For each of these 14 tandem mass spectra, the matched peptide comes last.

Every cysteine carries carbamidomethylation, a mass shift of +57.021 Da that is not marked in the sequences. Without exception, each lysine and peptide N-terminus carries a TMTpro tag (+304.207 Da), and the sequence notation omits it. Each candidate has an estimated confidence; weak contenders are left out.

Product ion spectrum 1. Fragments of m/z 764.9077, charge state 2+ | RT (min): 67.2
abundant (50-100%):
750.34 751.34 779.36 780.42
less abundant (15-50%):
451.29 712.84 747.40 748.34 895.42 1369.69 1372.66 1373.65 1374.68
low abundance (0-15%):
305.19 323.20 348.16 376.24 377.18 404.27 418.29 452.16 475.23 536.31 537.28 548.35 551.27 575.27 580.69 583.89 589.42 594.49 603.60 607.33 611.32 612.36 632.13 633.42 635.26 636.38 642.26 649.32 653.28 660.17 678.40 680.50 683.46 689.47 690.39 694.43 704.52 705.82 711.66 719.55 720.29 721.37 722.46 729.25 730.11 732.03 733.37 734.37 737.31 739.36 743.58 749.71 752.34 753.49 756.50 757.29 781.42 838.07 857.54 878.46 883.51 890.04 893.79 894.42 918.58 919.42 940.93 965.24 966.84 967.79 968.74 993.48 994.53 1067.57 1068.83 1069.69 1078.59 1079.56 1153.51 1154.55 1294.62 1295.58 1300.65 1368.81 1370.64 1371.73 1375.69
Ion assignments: 451.29 [y1 +K]; 611.32 [y2 +C]; 779.36 [y4 +PA]; 894.42 [y5 +D]; 993.48 [y6 +V]; 1153.51 [y7 +C]; 376.24 [b1 +A]; 536.31 [b2 +C]; 635.26 [b3 +V]; 750.34 [b4 +D]; 918.58 [b6 +PA]; 1078.59 [b7 +C]; 348.16 [a1]; 607.33 [a3]; 452.16 [y1 isotope]; 537.28 [b2 isotope]
Rank 1: ACVDPACK, 98%

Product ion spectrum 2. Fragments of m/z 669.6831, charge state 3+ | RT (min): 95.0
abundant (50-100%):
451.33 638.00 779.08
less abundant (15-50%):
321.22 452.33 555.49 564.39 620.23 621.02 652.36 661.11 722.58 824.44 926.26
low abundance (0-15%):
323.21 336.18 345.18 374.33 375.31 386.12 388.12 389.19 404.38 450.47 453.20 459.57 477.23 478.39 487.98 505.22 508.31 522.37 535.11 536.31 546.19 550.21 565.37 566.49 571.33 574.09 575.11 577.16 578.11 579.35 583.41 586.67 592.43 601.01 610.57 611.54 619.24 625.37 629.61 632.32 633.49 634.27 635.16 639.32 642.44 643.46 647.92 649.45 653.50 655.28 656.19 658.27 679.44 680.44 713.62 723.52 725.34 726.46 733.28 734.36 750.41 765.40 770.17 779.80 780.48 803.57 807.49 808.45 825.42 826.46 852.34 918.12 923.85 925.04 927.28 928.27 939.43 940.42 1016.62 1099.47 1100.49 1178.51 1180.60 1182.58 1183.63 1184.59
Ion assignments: 451.33 [y1 +K]; 564.39 [y2 +I]; 679.44 [y3 +D]; 750.41 [y4 +A]; 807.49 [y5 +G]; 1183.63 [y8 +DCT]; 477.23 [b2 +GD]; 725.34 [b4 +TF]; 824.44 [b5 +V]; 939.43 [b6 +D]; 1099.47 [b7 +C]; 629.61 [b9^2+ +TG]; 722.58 [b11^2+ +AD]; 779.08 [b12^2+ +I]; 620.23 [b9-18^2+]; 452.33 [y1 isotope]; 565.37 [y2 isotope]; 680.44 [y3 isotope]; 808.45 [y5 isotope]; 825.42 [b5 isotope]; 940.42 [b6 isotope]
Rank 1: GDTFVDCTGADIK, 99%

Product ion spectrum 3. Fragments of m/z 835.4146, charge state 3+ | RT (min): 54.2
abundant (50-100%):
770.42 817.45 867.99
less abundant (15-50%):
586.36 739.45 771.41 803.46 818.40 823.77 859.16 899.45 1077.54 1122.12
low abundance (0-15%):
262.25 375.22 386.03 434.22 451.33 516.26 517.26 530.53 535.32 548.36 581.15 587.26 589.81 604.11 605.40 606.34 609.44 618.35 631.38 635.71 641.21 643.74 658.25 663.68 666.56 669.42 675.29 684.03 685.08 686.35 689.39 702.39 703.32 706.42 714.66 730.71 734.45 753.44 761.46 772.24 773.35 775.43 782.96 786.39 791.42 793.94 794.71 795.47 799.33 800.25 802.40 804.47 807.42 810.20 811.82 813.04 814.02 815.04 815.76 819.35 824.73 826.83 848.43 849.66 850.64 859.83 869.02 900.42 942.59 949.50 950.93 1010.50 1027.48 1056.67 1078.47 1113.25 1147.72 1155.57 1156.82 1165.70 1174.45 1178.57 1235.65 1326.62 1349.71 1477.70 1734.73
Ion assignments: 262.25 [y2 +SR]; 375.22 [y3 +L]; 586.36 [y5 +PN]; 770.42 [y7 +PS]; 899.45 [y8 +E]; 1027.48 [y9 +Q]; 1155.57 [y10 +Q]; 1326.62 [y12 +GN]; 434.22 [b1 +E]; 535.32 [b2 +T]; 734.45 [b4 +AQ]; 848.43 [b5 +N]; 949.50 [b6 +T]; 1077.54 [b7 +Q]; 1178.57 [b8 +T]; 589.81 [b8^2+]; 1235.65 [b9 +G]; 1349.71 [b10 +N]; 675.29 [b10^2+]; 1477.70 [b11 +Q]; 739.45 [b11^2+]; 803.46 [b12^2+ +Q]; 1734.73 [b13 +E]; 867.99 [b13^2+]; 1122.12 [b18^2+]; 1165.70 [b19^2+ +S]; 753.44 [y7-17]; 1010.50 [y9-17]; 517.26 [b2-18]; 794.71 [b12-18^2+]; 859.16 [b13-18^2+]; 587.26 [y5 isotope]; 771.41 [y7 isotope]; 900.42 [y8 isotope]; 1078.47 [b7 isotope]
Rank 1: ETAQNTQTGNQQEPSPNLSR, 99%

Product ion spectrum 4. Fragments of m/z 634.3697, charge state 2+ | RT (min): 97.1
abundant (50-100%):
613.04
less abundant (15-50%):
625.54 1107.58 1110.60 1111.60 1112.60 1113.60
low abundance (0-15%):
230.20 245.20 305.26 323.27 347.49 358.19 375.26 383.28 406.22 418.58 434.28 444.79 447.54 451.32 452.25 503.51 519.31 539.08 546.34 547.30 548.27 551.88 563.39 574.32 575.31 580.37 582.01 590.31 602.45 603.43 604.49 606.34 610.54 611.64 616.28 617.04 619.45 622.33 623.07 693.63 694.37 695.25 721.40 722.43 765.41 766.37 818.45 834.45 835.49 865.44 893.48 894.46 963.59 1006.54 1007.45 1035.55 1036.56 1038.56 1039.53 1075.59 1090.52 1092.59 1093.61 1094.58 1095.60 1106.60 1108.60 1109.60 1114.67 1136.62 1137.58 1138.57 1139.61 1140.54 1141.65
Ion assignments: 574.32 [y5]; 721.40 [y6 +F]; 834.45 [y7 +I]; 434.28 [b1 +E]; 547.30 [b2 +I]; 694.37 [b3 +F]; 765.41 [b4 +A]; 893.48 [b5 +Q]; 1006.54 [b6 +L]; 1093.61 [b7 +S]; 625.54 [p-18^2+]; 548.27 [b2 isotope]; 575.31 [y5 isotope]; 695.25 [b3 isotope]; 722.43 [y6 isotope]; 766.37 [b4 isotope]; 835.49 [y7 isotope]; 894.46 [b5 isotope]; 1007.45 [b6 isotope]; 1094.58 [b7 isotope]
Rank 1: EIFAQLSR, 99%

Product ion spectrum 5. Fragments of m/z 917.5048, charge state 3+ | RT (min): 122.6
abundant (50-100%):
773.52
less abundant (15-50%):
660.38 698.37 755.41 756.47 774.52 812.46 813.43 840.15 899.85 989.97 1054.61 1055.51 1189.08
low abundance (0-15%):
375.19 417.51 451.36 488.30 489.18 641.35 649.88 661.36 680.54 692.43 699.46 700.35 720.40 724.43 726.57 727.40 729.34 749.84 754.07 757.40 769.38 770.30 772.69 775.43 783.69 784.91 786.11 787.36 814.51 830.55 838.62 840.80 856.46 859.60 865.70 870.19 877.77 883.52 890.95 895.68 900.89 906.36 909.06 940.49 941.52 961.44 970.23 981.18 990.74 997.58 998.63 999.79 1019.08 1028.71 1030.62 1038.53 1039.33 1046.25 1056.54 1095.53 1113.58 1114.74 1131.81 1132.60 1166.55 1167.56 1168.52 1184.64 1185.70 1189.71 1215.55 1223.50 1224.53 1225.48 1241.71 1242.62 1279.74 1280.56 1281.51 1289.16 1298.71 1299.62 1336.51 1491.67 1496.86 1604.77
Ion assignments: 375.19 [y3 +AER]; 488.30 [y4 +L]; 698.37 [y6 +PL]; 755.41 [y7 +G]; 812.46 [y8 +G]; 883.52 [y9 +A]; 940.49 [y10 +G]; 997.58 [y11 +G]; 1054.61 [y12 +G]; 660.38 [b3 +ELL]; 773.52 [b4 +L]; 998.63 [b6 +PQ]; 1113.58 [b7 +D]; 1184.64 [b8 +A]; 1241.71 [b9 +G]; 1298.71 [b10 +G]; 1496.86 [b12 +PT]; 1189.08 [b23^2+]; 1166.55 [b8-18]; 840.15 [b14-18^2+]; 989.97 [y22^2+ or b19-18^2+]; 1224.53 [b24^2+ or b9-17]; 661.36 [b3 isotope]; 699.46 [y6 isotope]; 756.47 [y7 isotope]; 774.52 [b4 isotope]; 813.43 [y8 isotope]; 941.52 [y10 isotope]; 999.79 [b6 isotope]; 1055.51 [y12 isotope]; 1299.62 [b10 isotope]
Rank 1: ELLLPQDAGGPTSLGGGAGGPLLAER, 99%

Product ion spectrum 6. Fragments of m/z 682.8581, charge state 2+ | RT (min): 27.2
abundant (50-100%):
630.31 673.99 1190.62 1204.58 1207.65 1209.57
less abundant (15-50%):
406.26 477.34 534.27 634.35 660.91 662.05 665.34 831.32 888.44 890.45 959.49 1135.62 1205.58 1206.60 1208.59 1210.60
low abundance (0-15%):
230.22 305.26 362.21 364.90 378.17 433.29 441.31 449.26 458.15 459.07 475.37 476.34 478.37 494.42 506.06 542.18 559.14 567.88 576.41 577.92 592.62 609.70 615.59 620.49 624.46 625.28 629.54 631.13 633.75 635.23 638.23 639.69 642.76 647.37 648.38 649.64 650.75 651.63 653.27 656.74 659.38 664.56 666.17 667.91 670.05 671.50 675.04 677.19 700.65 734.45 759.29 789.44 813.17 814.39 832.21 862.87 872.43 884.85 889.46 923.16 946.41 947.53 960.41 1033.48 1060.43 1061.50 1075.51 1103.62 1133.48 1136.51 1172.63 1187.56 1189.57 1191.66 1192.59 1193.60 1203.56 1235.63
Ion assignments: 475.37 [y4]; 576.41 [y5 +T]; 831.32 [y8 +PGT]; 888.44 [y9 +G]; 959.49 [y10 +A]; 406.26 [b1 +T]; 477.34 [b2 +A]; 534.27 [b3 +G]; 789.44 [b6 +PGT]; 890.45 [b7 +T]; 947.53 [b8 +G]; 1075.51 [b9 +Q]; 1190.62 [b10 +D]; 458.15 [y4-17]; 659.38 [y6-18]; 814.39 [y8-17]; 872.43 [b7-18]; 1172.63 [b10-18]; 378.17 [a1]; 449.26 [a2]; 673.99 [p-18^2+]; 478.37 [b2 isotope]; 832.21 [y8 isotope]; 889.46 [y9 isotope]; 960.41 [y10 isotope]; 1191.66 [b10 isotope]
Rank 1: TAGPGTTGQDR, 99%

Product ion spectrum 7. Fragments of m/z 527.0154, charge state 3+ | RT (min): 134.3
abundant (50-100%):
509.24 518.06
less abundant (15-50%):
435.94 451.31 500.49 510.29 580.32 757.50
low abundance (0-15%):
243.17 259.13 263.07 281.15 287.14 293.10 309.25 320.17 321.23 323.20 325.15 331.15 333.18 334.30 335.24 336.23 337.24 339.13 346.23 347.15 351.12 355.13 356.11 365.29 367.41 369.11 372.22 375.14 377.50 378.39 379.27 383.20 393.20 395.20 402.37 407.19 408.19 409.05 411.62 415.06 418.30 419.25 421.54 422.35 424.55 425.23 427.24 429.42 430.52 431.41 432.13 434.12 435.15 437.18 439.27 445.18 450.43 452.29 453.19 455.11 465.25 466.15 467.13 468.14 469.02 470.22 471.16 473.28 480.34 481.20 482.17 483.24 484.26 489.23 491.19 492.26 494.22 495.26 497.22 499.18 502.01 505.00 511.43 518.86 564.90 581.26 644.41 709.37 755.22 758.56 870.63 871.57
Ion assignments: 451.31 [y1 +K]; 580.32 [y2 +E]; 709.37 [y3 +E]; 418.30 [b1 +I]; 644.41 [b3 +LL]; 757.50 [b4 +L]; 870.63 [b5 +L]; 435.94 [b5^2+]; 500.49 [b6^2+ +E]; 564.90 [b7^2+ +E]; 452.29 [y1 isotope]; 758.56 [b4 isotope]; 871.57 [b5 isotope]
Rank 1: ILLLLEEK, 90%

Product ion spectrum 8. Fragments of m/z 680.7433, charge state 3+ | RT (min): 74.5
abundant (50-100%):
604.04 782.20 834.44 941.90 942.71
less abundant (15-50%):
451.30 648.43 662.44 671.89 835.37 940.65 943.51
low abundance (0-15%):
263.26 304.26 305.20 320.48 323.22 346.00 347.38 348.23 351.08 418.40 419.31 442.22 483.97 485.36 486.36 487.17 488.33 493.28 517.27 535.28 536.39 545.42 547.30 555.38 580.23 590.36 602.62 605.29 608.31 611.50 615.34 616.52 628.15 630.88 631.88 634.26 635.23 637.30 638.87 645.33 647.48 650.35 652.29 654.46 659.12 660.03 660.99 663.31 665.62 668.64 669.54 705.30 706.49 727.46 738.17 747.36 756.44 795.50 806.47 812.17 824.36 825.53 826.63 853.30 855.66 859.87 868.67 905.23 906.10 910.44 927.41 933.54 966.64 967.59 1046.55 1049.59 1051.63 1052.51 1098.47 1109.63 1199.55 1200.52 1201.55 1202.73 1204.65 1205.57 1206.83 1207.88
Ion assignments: 451.30 [y1 +K]; 1109.63 [y4 +PEK]; 1206.83 [y5 +P]; 604.04 [y5^2+]; 747.36 [y8^2+ +SAE]; 547.30 [b2 +LE]; 634.26 [b3 +S]; 705.30 [b4 +A]; 834.44 [b5 +E]; 795.50 [b9^2+]; 635.23 [b3 isotope]; 835.37 [b5 isotope]; 1207.88 [y5 isotope]
Rank 1: LESAEPPEKK, 99%

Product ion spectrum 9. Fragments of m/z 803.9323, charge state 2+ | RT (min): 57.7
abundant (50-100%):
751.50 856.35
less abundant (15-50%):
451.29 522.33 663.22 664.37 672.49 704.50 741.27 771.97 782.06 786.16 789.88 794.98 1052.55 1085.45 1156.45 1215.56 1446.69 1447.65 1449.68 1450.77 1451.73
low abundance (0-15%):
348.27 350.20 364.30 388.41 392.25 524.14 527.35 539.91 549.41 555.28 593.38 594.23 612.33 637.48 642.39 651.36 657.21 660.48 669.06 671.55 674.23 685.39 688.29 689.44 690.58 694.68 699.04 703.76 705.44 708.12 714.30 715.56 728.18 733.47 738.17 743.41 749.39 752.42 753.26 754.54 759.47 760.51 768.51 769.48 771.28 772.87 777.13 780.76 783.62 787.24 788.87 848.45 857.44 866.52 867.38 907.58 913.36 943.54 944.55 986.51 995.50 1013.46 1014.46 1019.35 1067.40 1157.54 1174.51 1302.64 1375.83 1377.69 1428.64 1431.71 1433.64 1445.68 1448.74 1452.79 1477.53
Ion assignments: 451.29 [y1 +K]; 522.33 [y2 +A]; 593.38 [y3 +A]; 751.50 [y5 +GT]; 866.52 [y6 +D]; 995.50 [y7 +E]; 1052.55 [y8 +G]; 1215.56 [y9 +Y]; 392.25 [b1 +S]; 555.28 [b2 +Y]; 612.33 [b3 +G]; 741.27 [b4 +E]; 856.35 [b5 +D]; 913.36 [b6 +G]; 1014.46 [b7 +T]; 1085.45 [b8 +A]; 1156.45 [b9 +A]; 733.47 [y5-18]; 848.45 [y6-18]; 1067.40 [b8-18]; 364.30 [a1]; 527.35 [a2]; 794.98 [p-18^2+]; 752.42 [y5 isotope]; 857.44 [b5 isotope]; 867.38 [y6 isotope]; 1157.54 [b9 isotope]
Rank 1: SYGEDGTAAK, 99%

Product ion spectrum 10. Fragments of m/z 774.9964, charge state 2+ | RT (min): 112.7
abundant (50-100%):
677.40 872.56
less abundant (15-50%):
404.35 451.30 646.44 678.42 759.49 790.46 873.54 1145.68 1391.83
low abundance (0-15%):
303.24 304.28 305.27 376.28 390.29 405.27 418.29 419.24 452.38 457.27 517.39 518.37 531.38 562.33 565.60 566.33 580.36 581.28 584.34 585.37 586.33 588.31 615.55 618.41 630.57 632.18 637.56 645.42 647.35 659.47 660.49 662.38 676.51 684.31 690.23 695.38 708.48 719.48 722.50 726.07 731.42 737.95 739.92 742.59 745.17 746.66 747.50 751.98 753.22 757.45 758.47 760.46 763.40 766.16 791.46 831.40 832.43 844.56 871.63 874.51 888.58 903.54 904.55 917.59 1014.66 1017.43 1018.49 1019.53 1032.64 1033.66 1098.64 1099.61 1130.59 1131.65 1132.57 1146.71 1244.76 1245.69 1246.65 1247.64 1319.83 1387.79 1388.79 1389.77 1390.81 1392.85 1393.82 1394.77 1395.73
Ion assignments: 451.30 [y1 +K]; 580.36 [y2 +E]; 677.40 [y3 +P]; 790.46 [y4 +L]; 903.54 [y5 +L]; 1032.64 [y6 +E]; 1145.68 [y7 +I]; 404.35 [b1 +V]; 517.39 [b2 +I]; 646.44 [b3 +E]; 759.49 [b4 +L]; 872.56 [b5 +L]; 1098.64 [b7 +PE]; 659.47 [y3-18]; 1014.66 [y6-18]; 376.28 [a1]; 844.56 [a5]; 766.16 [p-18^2+]; 405.27 [b1 isotope]; 452.38 [y1 isotope]; 518.37 [b2 isotope]; 647.35 [b3 isotope]; 660.49 [y3-18 isotope]; 678.42 [y3 isotope]; 760.46 [b4 isotope]; 791.46 [y4 isotope]; 873.54 [b5 isotope]; 904.55 [y5 isotope]; 1033.66 [y6 isotope]; 1099.61 [b7 isotope]; 1146.71 [y7 isotope]
Rank 1: VIELLPEK, 99%

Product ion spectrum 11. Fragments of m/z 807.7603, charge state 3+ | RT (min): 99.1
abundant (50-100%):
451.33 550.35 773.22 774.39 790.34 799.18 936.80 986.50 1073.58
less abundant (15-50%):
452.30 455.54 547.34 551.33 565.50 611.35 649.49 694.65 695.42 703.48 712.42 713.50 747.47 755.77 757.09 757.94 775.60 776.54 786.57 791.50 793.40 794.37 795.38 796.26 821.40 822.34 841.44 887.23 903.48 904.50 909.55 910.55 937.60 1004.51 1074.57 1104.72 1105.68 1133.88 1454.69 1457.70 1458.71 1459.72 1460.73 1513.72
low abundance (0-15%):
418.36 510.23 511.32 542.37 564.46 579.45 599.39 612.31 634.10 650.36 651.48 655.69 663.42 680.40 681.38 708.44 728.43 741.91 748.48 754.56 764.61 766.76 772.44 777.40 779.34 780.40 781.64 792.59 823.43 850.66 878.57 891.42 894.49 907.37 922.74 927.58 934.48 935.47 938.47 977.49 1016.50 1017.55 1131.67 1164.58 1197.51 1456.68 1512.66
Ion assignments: 451.33 [y1 +K]; 550.35 [y2 +V]; 649.49 [y3 +V]; 909.55 [y5 +PY]; 764.61 [y10^2+]; 547.34 [b2 +EI]; 747.47 [b4 +SI]; 1512.66 [b10]; 757.09 [b10^2+]; 887.23 [b12^2+ +PY]; 936.80 [b13^2+ +V]; 794.37 [y4-18]; 1004.51 [b6-18]; 894.49 [b5 or y12^2+]; 452.30 [y1 isotope]; 551.33 [y2 isotope]; 650.36 [y3 isotope]; 795.38 [y4-18 isotope]; 910.55 [y5 isotope]
Rank 1: EISIM(ox)QQCDSPYVVK, 99%

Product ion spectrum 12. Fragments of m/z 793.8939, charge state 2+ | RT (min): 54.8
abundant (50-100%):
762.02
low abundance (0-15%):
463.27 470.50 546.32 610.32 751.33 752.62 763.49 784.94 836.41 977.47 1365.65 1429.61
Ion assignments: 751.33 [y6]; 977.47 [y8 +PE]; 463.27 [b2 +SA]; 610.32 [b3 +M(ox)]; 836.41 [b5 +PE]; 784.94 [p-18^2+]
Rank 1: SAM(ox)PEGYVQER, 90%

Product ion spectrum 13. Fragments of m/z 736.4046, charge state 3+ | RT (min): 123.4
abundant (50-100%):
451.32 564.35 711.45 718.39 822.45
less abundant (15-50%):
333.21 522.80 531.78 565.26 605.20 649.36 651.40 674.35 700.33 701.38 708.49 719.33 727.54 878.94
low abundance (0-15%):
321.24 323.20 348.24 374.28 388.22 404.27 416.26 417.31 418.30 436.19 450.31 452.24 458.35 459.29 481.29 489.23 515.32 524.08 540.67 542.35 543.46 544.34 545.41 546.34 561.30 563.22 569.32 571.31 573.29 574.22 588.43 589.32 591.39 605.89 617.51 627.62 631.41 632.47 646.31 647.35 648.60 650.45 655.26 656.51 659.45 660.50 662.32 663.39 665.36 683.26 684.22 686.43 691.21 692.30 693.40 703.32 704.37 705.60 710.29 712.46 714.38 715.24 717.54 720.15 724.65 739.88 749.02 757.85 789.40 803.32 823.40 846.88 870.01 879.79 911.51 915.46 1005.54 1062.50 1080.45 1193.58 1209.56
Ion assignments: 451.32 [y1 +K]; 711.45 [y3 +FL]; 911.51 [y5 +SL]; 789.40 [b4]; 1005.54 [b6 +DT]; 1062.50 [b7 +G]; 531.78 [b7^2+]; 1209.56 [b8 +F]; 605.20 [b8^2+]; 692.30 [b10^2+ +SS]; 749.02 [b11^2+ +L]; 878.94 [b13^2+ +FL]; 522.80 [b7-18^2+]; 546.34 [b2-18 or y2-18]; 564.35 [y2 or b2]; 822.45 [y12^2+ or b12^2+]; 452.24 [y1 isotope]; 712.46 [y3 isotope]
Rank 1: CVPQDTGFSSLFLK, 99%

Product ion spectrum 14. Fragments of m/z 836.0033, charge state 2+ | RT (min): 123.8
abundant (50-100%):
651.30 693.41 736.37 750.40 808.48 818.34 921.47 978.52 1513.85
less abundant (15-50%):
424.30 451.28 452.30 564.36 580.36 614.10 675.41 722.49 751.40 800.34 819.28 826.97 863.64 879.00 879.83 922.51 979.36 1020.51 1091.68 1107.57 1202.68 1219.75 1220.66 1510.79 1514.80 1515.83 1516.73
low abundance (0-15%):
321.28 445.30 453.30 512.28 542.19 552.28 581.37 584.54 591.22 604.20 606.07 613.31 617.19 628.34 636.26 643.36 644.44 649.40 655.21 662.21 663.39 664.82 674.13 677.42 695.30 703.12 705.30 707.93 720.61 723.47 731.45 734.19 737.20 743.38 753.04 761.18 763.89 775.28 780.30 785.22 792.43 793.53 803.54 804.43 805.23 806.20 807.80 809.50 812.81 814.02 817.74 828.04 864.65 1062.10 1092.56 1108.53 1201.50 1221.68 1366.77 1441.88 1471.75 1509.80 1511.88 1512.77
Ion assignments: 451.28 [y1 +K]; 564.36 [y2 +L]; 693.41 [y3 +E]; 808.48 [y4 +D]; 921.47 [y5 +L]; 1020.51 [y6 +V]; 1091.68 [y7 +A]; 1219.75 [y8 +Q]; 580.36 [b2 +FQ]; 651.30 [b3 +A]; 750.40 [b4 +V]; 863.64 [b5 +L]; 978.52 [b6 +D]; 1107.57 [b7 +E]; 1220.66 [b8 +L]; 675.41 [y3-18]; 424.30 [a1]; 552.28 [a2]; 1202.68 [b8-18 or y8-17]; 826.97 [p-18^2+]; 581.37 [b2 isotope]; 751.40 [b4 isotope]; 809.50 [y4 isotope]; 864.65 [b5 isotope]; 922.51 [y5 isotope]; 979.36 [b6 isotope]; 1092.56 [y7 isotope]; 1108.53 [b7 isotope]; 1221.68 [b8 isotope]
Rank 1: FQAVLDELK, 99%

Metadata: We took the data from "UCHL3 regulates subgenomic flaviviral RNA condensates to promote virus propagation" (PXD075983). The sample was prepared from Homo sapiens. The study asks which host proteins associate with Zika virus subgenomic flaviviral RNA (sfRNA) during infection. HEK293 cells expressing a BoxB-tagged sfRNA or a control RNA motif together with the BASU biotin ligase were infected with Zika virus or mock-infected, and biotinylated proteins were captured on streptavidin and quantified by isobaric-labelled LC-MS/MS. Sample details: strain: HEK293; material: streptavidin pulldown of cell lysate; extract: biotinylated proteins (BASU proximity labelling, streptavidin enrichment); mixed conditions: ZIKV sfRNA-BoxB or control RNA motif, Zika virus or mock infection. Digest: trypsin. The spectra come from Q Exactive HF, and fragmentation was by CID. Low-resolution MS/MS; allow 0.5 m/z on fragment masses.